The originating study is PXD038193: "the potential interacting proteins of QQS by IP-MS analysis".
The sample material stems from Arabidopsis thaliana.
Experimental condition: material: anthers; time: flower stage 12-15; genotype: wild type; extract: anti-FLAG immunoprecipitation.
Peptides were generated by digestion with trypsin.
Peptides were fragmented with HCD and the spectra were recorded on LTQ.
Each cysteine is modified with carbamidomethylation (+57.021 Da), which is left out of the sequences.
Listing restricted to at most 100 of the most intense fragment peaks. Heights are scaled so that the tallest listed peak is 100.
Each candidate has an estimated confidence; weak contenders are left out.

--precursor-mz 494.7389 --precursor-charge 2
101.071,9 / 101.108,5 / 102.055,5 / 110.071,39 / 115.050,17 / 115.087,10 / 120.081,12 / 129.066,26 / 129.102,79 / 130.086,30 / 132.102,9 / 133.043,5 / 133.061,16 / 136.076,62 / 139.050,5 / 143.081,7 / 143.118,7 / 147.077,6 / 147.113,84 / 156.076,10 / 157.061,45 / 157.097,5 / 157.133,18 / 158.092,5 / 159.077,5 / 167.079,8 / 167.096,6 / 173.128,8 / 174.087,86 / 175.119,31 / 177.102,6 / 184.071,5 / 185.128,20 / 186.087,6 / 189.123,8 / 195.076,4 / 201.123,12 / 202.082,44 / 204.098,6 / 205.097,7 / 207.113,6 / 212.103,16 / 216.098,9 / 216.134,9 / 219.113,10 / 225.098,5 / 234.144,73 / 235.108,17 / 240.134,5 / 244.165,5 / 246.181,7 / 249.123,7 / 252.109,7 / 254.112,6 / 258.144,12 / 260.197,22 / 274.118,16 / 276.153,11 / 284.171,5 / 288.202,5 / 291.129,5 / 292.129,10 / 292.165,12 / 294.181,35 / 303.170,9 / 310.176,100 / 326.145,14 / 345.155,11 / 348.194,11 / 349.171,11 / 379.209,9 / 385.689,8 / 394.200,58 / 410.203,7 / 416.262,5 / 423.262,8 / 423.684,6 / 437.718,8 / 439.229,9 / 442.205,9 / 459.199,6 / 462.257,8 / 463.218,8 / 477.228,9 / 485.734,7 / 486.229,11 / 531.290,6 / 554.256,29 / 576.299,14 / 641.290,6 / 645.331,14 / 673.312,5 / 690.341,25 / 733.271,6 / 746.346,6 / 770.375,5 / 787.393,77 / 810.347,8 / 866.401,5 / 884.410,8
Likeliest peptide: NSPNNLDSK, probability 99%
Modifications: none
Formula: C39H65N13O17
Calculated mass: 987.4621 Da
Error: +1.1 ppm
Explained intensity: 43%
Order not fixed by the main ion series: none
Ion assignments:
imm. K: 101.108
y1-18: 129.102
y1-17: 130.086
y1: 147.113
a2: 174.087
b2-18: 184.071
b2: 202.082
y2-18: 216.134
y2: 234.144
int(PNN): 326.145
y3: 349.171
y7-17^2+: 385.689
y7^2+: 394.200
y8^2+: 437.718
int(PNNL): 439.229
y4: 462.257
precursor-18^2+: 485.734
precursor-17^2+: 486.229
int(PNNLD): 554.256
y5: 576.299
int(PNNLDS): 641.290
y6-17: 673.312
y6: 690.341
y7: 787.393